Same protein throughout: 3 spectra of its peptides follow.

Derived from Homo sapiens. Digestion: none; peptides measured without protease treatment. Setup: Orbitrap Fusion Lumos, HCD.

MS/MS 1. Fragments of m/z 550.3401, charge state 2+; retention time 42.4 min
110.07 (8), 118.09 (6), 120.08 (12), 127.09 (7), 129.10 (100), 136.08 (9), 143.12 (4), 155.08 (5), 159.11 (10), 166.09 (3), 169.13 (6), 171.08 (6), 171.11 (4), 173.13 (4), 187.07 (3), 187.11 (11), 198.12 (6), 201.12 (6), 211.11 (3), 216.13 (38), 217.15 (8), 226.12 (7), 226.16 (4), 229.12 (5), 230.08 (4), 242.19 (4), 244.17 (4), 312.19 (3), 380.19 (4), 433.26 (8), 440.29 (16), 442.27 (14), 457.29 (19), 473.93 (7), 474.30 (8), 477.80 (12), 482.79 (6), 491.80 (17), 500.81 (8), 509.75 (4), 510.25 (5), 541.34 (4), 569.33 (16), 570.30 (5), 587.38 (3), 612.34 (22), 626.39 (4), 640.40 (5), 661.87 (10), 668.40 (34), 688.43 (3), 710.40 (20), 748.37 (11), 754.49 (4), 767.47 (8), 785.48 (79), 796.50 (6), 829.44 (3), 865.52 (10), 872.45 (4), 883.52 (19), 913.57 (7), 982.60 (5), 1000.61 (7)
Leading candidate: VSKPTLKEVV
Confidence: 0.99
Also possible: n/a
Peak annotations:
110.07 8 ?
118.09 6 y1
120.08 12 ?
127.09 7 ?
129.10 100 ?
136.08 9 ?
143.12 4 ?
155.08 5 ?
159.11 10 a2
166.09 3 ?
169.13 6 ?
171.08 6 ?
171.11 4 ?
173.13 4 ?
187.07 3 ?
187.11 11 b2
198.12 6 ?
201.12 6 ?
211.11 3 ?
216.13 38 ?
217.15 8 y2
226.12 7 ?
226.16 4 ?
229.12 5 ?
230.08 4 ?
242.19 4 ?
244.17 4 ?
312.19 3 PTL internal
380.19 4 ?
433.26 8 b8-H2O++
440.29 16 KPTL internal
442.27 14 b8++
457.29 19 y8++
473.93 7 ?
474.30 8 y4
477.80 12 ?
482.79 6 b9-H2O++
491.80 17 b9++
500.81 8 y9++
509.75 4 ?
510.25 5 ?
541.34 4 parent-H2O++
569.33 16 PTLKE internal
570.30 5 ?
587.38 3 y5
612.34 22 ?
626.39 4 b6
640.40 5 ?
661.87 10 ?
668.40 34 PTLKEV internal
688.43 3 y6
710.40 20 ?
748.37 11 ?
754.49 4 b7
767.47 8 y7-H2O
785.48 79 y7
796.50 6 ?
829.44 3 ?
865.52 10 b8-H2O
872.45 4 ?
883.52 19 b8
913.57 7 y8
982.60 5 b9
1000.61 7 y9

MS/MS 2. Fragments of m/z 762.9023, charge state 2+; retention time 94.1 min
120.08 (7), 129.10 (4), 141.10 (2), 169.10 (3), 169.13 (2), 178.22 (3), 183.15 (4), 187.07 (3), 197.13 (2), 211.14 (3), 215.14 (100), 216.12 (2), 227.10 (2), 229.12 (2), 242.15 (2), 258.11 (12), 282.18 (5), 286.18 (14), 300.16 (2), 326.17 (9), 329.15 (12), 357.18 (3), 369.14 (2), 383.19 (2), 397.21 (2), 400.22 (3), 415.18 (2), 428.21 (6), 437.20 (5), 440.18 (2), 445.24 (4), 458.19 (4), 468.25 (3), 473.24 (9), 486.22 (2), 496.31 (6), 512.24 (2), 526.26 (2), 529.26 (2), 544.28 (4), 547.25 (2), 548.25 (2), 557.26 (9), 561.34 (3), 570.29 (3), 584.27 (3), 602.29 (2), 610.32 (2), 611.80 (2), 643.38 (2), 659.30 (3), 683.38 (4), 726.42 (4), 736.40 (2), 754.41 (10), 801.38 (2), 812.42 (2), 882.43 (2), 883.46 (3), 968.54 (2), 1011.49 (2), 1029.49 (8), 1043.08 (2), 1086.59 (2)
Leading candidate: ADAAVEPIDFPIAPV
Confidence: 0.99
Also possible: n/a
Peak annotations:
120.08 7 immonium F
129.10 4 ?
141.10 2 AP-CO internal
169.10 3 AP internal
169.13 2 ?
178.22 3 ?
183.15 4 PI-CO internal
187.07 3 b2
197.13 2 y2-H2O
211.14 3 PI internal
215.14 100 y2
216.12 2 ?
227.10 2 EP internal
229.12 2 VE internal
242.15 2 AAV internal
258.11 12 b3
282.18 5 PIA internal
286.18 14 y3
300.16 2 AVE internal
326.17 9 VEP internal
329.15 12 b4
357.18 3 DAAV internal
369.14 2 ?
383.19 2 ?
397.21 2 AVEP internal
400.22 3 a5
415.18 2 ?
428.21 6 b5
437.20 5 ?
440.18 2 ?
445.24 4 ?
458.19 4 ?
468.25 3 ?
473.24 9 PIDF internal
486.22 2 ?
496.31 6 y5
512.24 2 ?
526.26 2 ?
529.26 2 a6
544.28 4 ?
547.25 2 ?
548.25 2 ?
557.26 9 b6
561.34 3 ?
570.29 3 PIDFP internal
584.27 3 ?
602.29 2 ?
610.32 2 ?
611.80 2 ?
643.38 2 y6
659.30 3 ?
683.38 4 PIDFPI internal
726.42 4 ?
736.40 2 ?
754.41 10 ?
801.38 2 ?
812.42 2 ?
882.43 2 b9
883.46 3 ?
968.54 2 y9
1011.49 2 ?
1029.49 8 b10
1043.08 2 ?
1086.59 2 ?

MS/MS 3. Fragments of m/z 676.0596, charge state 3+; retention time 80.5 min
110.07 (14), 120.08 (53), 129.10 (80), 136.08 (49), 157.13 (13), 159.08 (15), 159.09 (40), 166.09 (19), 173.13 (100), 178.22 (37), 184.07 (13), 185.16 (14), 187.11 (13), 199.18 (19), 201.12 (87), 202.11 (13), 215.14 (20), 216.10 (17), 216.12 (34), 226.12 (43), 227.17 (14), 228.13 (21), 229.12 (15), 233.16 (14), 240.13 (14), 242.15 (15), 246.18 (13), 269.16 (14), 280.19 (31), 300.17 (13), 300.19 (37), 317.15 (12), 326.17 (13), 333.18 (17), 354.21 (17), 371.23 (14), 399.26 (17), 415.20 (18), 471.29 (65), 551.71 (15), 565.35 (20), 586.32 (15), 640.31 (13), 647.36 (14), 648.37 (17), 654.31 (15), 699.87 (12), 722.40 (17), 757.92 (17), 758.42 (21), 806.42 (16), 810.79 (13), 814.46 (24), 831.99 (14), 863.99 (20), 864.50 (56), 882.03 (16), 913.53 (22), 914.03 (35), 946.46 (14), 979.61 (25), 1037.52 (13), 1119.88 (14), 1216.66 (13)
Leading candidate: SLVVLANIKM(ox)LEIDPQKV
Confidence: 0.99
Also possible: n/a
Peak annotations:
110.07 14 ?
120.08 53 ?
129.10 80 ?
136.08 49 ?
157.13 13 ?
159.08 15 ?
159.09 40 ?
166.09 19 ?
173.13 100 a2
178.22 37 ?
184.07 13 ?
185.16 14 ?
187.11 13 ?
199.18 19 ?
201.12 87 b2
202.11 13 ?
215.14 20 ?
216.10 17 ?
216.12 34 ?
226.12 43 ?
227.17 14 ?
228.13 21 ?
229.12 15 ?
233.16 14 ?
240.13 14 ?
242.15 15 ?
246.18 13 y2
269.16 14 ?
280.19 31 ?
300.17 13 ?
300.19 37 b3
317.15 12 ?
326.17 13 IDP internal
333.18 17 ?
354.21 17 PQK internal
371.23 14 ?
399.26 17 b4
415.20 18 ?
471.29 65 y4
551.71 15 ?
565.35 20 ?
586.32 15 y5
640.31 13 ?
647.36 14 ?
648.37 17 ?
654.31 15 ?
699.87 12 ?
722.40 17 y12++
757.92 17 y13++
758.42 21 y13++ M+1
806.42 16 ?
810.79 13 ?
814.46 24 y14++
831.99 14 y15-CH4SO++
863.99 20 y15++
864.50 56 ?
882.03 16 ?
913.53 22 y16++
914.03 35 y16++ M+1
946.46 14 ?
979.61 25 ?
1037.52 13 ?
1119.88 14 ?
1216.66 13 y10

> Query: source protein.
Acetyl-CoA acetyltransferase, mitochondrial (ACAT1, P24752).

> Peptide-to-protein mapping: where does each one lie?
VSKPTLKEVV (34-43), ADAAVEPIDFPIAPV (316-330), SLVVLANIKMLEIDPQKV (357-374).

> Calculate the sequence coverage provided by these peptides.
The sequence coverage is 43 of 427 residues, equal to 10%.